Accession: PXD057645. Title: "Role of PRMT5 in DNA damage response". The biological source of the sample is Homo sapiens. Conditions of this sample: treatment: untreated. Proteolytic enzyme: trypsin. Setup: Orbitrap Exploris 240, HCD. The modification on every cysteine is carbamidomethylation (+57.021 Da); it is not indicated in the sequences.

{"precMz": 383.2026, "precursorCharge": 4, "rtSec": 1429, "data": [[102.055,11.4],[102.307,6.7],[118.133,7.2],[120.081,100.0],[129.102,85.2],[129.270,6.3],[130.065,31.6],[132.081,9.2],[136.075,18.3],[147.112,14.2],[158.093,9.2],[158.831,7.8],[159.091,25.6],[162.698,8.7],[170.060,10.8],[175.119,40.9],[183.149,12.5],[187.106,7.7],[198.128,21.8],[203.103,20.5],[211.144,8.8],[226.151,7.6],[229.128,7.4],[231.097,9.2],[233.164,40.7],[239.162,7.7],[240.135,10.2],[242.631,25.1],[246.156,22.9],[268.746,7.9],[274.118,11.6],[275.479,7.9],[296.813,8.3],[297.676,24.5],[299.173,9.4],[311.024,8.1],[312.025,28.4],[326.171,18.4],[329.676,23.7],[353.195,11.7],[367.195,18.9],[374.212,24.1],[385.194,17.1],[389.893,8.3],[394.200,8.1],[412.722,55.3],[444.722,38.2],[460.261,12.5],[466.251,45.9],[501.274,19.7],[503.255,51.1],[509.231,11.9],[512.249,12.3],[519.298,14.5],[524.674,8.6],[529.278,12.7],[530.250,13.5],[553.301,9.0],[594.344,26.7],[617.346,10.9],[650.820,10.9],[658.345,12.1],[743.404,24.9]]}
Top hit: KVDWLTEKM[Oxidation]HAR
ID confidence: firm
Modifications: oxidation on M9 | Elemental formula: C67H108N20O19S | Monoisotopic mass: 1528.7820 Da | Precursor mass error: -0.5 ppm | Explained intensity: 38% | Backbone bonds with an ion: 7 of 11 | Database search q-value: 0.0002 | Order not shown by the fragments: K1-W4, M9-H10
Peak assignments: [(412.72, "y7-64(2+)"), (466.25, "y4-64"), (175.12, "y1"), (444.72, "y7(2+)"), (594.34, "y5-64"), (159.09, "W immonium"), (743.40, "b6"), (297.68, "y5-64(2+)"), (329.68, "y5(2+)"), (246.16, "y2"), (326.17, "b3-17"), (385.19, "y6-18(2+)"), (530.25, "y4"), (529.28, "b4"), (512.25, "b4-17"), (658.35, "y5"), (102.06, "E immonium"), (158.09, "y1-17"), (211.14, "b2-17"), (296.81, "y7(3+)"), (394.20, "y6(2+)"), (229.13, "y2-17")]